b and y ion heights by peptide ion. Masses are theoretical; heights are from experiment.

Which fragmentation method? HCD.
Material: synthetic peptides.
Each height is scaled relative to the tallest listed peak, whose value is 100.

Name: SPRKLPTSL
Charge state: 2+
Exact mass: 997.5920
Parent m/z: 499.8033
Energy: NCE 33
m/z | интенсивность | отнесение
:-: | :-: | :-:
132.102 | 18 | y1
185.092 | 3 | b2
219.134 | 50 | y2
291.690 | 8 | b5++
320.182 | 6 | y3
340.216 | 25 | b6++
341.193 | 9 | b3
390.740 | 54 | b7++
417.234 | 43 | y4
434.256 | 45 | b8++
456.287 | 6 | y8++
469.288 | 27 | b4
530.318 | 4 | y5
582.372 | 100 | b5
658.413 | 2 | y6
679.425 | 5 | b6
780.473 | 20 | b7
814.515 | 1 | y7
867.505 | 6 | b8
//

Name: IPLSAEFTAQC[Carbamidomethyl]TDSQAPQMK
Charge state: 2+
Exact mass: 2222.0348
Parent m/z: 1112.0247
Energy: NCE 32
m/z | интенсивность | отнесение
:-: | :-: | :-:
147.113 | 6 | y1
211.144 | 37 | b2
278.153 | 13 | y2
324.228 | 7 | b3
503.265 | 100 | y4
574.302 | 26 | y5
611.340 | 19 | b6
702.360 | 10 | y6
758.408 | 7 | b7
789.392 | 23 | y7
904.419 | 18 | y8
1005.467 | 16 | y9
1055.483 | 8 | y19++
1058.552 | 12 | b10
1165.498 | 20 | y10
1293.556 | 17 | y11
1364.593 | 28 | y12
1465.641 | 25 | y13
1612.709 | 19 | y14
1741.752 | 11 | y15
1812.789 | 8 | y16
1899.821 | 8 | y17
//

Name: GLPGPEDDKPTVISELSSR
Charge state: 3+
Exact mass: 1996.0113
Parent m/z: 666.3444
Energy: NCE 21
m/z | интенсивность | отнесение
:-: | :-: | :-:
171.113 | 7 | b2
660.346 | 14 | b13++
666.362 | 100 | y12++
678.342 | 14 | y6
836.923 | 14 | y15++
865.434 | 14 | y16++
913.960 | 43 | y17++
//

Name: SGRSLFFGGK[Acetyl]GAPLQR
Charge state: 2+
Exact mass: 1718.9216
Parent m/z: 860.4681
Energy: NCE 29
m/z | интенсивность | отнесение
:-: | :-: | :-:
175.119 | 100 | y1
301.162 | 46 | b3
303.178 | 8 | y2
388.194 | 11 | b4
513.314 | 62 | y4
568.796 | 7 | b11++
584.352 | 22 | y5
641.373 | 32 | y6
788.441 | 8 | y14++
795.415 | 23 | b7
852.436 | 55 | b8
868.500 | 25 | y8
925.521 | 88 | y9
1072.590 | 70 | y10
1079.563 | 20 | b10
1136.585 | 11 | b11
1207.622 | 86 | b12
1219.658 | 60 | y11
1332.742 | 13 | y12
1417.759 | 8 | b14
1419.774 | 54 | y13
1545.817 | 47 | b15
//

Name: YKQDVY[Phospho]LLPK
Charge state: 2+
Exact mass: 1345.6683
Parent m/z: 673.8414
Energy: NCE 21
m/z | интенсивность | отнесение
:-: | :-: | :-:
147.113 | 6 | y1
244.166 | 93 | y2
292.166 | 70 | b2
357.250 | 5 | y3
420.224 | 21 | b3
470.334 | 3 | y4
528.262 | 5 | y8++
535.251 | 10 | b4
592.310 | 19 | y9++
634.320 | 12 | b5
713.363 | 17 | y5
812.432 | 14 | y6
877.349 | 4 | b6
927.459 | 40 | y7
990.433 | 14 | b7
1055.517 | 46 | y8
1103.517 | 100 | b8
//

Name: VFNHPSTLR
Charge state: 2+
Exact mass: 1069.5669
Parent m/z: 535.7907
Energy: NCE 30
m/z | интенсивность | отнесение
:-: | :-: | :-:
175.119 | 7 | y1
247.144 | 10 | b2
287.171 | 2 | y5++
355.701 | 16 | y6++
361.187 | 5 | b3
389.251 | 2 | y3
412.722 | 20 | y7++
476.283 | 4 | y4
486.257 | 23 | y8++
498.246 | 11 | b4
573.336 | 100 | y5
710.394 | 16 | y6
824.437 | 22 | y7
971.506 | 3 | y8
//

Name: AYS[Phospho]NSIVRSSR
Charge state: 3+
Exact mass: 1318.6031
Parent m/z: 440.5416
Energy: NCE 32
m/z | интенсивность | отнесение
:-: | :-: | :-:
175.119 | 33 | y1
235.108 | 18 | b2
253.146 | 9 | y4++
262.151 | 4 | y2
302.680 | 19 | y5++
349.183 | 14 | y3
359.222 | 15 | y6++
402.738 | 48 | y7++
459.759 | 100 | y8++
505.284 | 4 | y4
543.259 | 20 | y9++
604.353 | 4 | y5
//

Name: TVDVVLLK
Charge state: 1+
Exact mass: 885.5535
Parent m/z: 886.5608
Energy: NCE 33
m/z | интенсивность | отнесение
:-: | :-: | :-:
147.113 | 13 | y1
201.123 | 14 | b2
260.197 | 18 | y2
316.150 | 74 | b3
373.281 | 44 | y3
415.219 | 100 | b4
472.349 | 24 | y4
514.287 | 63 | b5
571.418 | 14 | y5
627.371 | 22 | b6
686.445 | 9 | y6
740.455 | 4 | b7
//

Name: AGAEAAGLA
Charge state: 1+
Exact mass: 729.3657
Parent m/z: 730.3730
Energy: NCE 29
m/z | интенсивность | отнесение
:-: | :-: | :-:
129.066 | 2 | b2
200.103 | 9 | b3
203.139 | 2 | y2
260.160 | 2 | y3
329.146 | 20 | b4
331.198 | 4 | y4
400.183 | 40 | b5
402.235 | 8 | y5
471.220 | 57 | b6
528.241 | 47 | b7
531.277 | 3 | y6
602.314 | 1 | y7
641.325 | 100 | b8
//

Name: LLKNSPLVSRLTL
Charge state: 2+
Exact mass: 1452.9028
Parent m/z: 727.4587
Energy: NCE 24
m/z | интенсивность | отнесение
:-: | :-: | :-:
469.313 | 25 | b4
556.345 | 25 | b5
589.367 | 12 | y5
614.375 | 100 | y11++
661.911 | 25 | b12++
670.917 | 25 | y12++
898.572 | 38 | y8
985.604 | 25 | y9
1099.647 | 38 | y10
//